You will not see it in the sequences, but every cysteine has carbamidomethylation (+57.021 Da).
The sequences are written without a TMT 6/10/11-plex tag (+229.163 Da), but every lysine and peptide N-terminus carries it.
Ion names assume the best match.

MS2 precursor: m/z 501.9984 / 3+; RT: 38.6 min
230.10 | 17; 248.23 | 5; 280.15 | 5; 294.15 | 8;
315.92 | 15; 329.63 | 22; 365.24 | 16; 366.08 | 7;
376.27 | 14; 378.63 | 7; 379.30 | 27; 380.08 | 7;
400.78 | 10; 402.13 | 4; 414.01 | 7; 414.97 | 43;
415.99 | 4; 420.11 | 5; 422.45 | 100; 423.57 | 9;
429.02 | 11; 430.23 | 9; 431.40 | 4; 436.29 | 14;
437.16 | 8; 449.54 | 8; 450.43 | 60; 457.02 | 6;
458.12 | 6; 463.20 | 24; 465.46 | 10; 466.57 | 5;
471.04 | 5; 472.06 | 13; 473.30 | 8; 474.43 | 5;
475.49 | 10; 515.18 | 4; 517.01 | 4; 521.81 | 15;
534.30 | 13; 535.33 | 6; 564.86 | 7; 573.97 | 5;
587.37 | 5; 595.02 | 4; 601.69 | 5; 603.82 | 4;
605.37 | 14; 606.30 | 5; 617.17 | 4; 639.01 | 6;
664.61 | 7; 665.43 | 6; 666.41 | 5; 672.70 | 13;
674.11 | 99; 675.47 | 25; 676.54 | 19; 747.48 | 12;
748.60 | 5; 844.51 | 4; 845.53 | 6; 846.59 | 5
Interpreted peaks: 376.27 y1; 463.20 y2; 534.30 y3; 605.37 y4; 747.48 y6; 587.37 b1; 379.30 b3(2+); 414.97 b4(2+); 450.43 b5(2+); 521.81 b7(2+); 564.86 b8(2+); 365.24 y6-H2O(2+); 535.33 y3 M+1; 606.30 y4 M+1; 748.60 y6 M+1
Interpretation: KAVAAAASK (near certain, 99%)
Mods: only the fixed ones
Formula: C59[13C]12H125N14[15N]3O17
Error: -1.3 ppm
Intensity explained: 31%
Bond coverage: 7 of 8
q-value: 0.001
Measured neutral mass: 1502.973 Da
Residues whose order the peaks leave open: A2-V3

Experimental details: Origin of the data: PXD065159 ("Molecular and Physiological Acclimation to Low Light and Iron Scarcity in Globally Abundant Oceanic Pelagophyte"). Species of origin: Pelagomonas calceolata. Recorded for this sample: strain: CCMP1756; material: cells; medium: Aquil synthetic seawater; mixed conditions: iron replete, deplete and resupply at high and low light, day and night, plus pooled reference; fraction: 10. The proteins were cleaved with trypsin. Spectra were recorded on LTQ Orbitrap Velos using CID fragmentation. Expect fragment mass errors of up to 0.5 m/z.